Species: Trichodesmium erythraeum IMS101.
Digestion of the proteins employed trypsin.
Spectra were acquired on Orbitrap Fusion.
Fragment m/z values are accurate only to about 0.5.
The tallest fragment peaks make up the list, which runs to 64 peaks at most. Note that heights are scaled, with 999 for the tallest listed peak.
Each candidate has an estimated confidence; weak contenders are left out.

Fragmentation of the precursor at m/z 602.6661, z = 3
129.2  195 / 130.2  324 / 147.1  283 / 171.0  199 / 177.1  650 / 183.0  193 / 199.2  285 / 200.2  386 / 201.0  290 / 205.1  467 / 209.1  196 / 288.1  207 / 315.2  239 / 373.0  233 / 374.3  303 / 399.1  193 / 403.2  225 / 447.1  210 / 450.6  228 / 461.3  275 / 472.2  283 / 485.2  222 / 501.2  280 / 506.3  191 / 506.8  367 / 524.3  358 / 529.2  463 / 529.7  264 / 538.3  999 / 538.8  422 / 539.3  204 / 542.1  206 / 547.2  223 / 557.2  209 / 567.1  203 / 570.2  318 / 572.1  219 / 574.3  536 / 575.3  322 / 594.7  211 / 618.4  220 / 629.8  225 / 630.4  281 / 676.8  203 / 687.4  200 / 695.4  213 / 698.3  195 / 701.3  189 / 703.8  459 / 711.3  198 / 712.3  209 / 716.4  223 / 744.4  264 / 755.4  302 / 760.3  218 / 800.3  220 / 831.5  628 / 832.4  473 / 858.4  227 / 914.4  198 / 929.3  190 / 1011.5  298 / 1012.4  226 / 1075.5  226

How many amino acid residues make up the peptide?
Residues: 17.

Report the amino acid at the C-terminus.
Lysine, symbol K.

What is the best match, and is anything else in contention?
1. GFAQLLTPM(ox)SGILSNIK [very strong]

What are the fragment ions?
[(147.1, "y1"), (374.3, "y3"), (461.3, "y4"), (574.3, "y5"), (687.4, "y6"), (744.4, "y7"), (831.5, "y8"), (1075.5, "y10"), (538.3, "y10(2+)"), (205.1, "b2"), (630.4, "b6"), (177.1, "a2")]

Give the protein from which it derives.
Ycf66-like protein (Tery_3901, Q10XT8), residues 210 to 226.

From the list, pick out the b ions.
b2 and b6.

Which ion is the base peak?
The peak at m/z 538.3 is assigned to y10(2+), which represents the last 10 residues (PMSGILSNIK), charge 2+.